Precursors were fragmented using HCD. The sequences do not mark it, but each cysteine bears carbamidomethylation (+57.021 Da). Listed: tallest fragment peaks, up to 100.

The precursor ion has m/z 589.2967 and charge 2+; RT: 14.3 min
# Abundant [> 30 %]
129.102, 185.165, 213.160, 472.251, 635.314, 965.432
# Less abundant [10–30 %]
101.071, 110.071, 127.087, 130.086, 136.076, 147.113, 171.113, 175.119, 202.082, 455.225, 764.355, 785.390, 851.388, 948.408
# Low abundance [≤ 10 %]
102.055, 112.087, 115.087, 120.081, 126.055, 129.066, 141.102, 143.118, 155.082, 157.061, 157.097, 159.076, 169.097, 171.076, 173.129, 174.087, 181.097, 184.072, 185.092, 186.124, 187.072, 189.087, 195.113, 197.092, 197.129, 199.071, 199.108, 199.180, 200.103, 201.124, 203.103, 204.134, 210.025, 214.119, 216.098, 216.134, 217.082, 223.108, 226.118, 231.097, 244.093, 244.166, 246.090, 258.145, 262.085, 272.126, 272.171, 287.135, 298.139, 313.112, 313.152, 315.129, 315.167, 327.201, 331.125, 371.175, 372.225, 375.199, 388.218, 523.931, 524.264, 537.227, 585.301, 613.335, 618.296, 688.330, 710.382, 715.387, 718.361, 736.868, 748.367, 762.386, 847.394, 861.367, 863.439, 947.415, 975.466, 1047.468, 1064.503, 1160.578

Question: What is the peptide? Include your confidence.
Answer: IVNSEYPAER (confidence 99%)

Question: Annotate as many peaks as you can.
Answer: {"a2": 185.165, "y8": 965.432, "y5": 635.314, "y4": 472.251, "b2": 213.160, "y1": 175.119, "y7": 851.388, "immonium Y": 136.076, "y8-NH3": 948.408, "y6": 764.355, "y4-NH3": 455.225, "internal NS": 202.082, "immonium E": 102.055, "y9": 1064.503, "internal VN": 214.119, "internal NSE": 331.125, "internal NS-CO": 174.087, "internal PA": 169.097, "y8-H2O": 947.415, "internal NSE-H2O": 313.112, "b3": 327.201, "internal SE": 217.082, "internal VN-CO": 186.124, "internal PA-CO": 141.102, "internal NS-H2O": 184.072, "y9-NH3": 1047.468, "b6-H2O": 688.330, "internal SE-H2O": 199.071, "internal SE-CO": 189.087, "internal PAE": 298.139, "immonium R-NH3": 112.087, "y2-NH3": 287.135, "y3": 375.199}

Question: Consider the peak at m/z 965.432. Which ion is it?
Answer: m/z 965.432 = y8; the last 8 residues (NSEYPAER), charge 1+.

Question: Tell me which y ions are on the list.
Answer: y1, y3, y4, y5, y6, y7, y8 and y9.

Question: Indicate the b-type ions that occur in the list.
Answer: b2 and b3.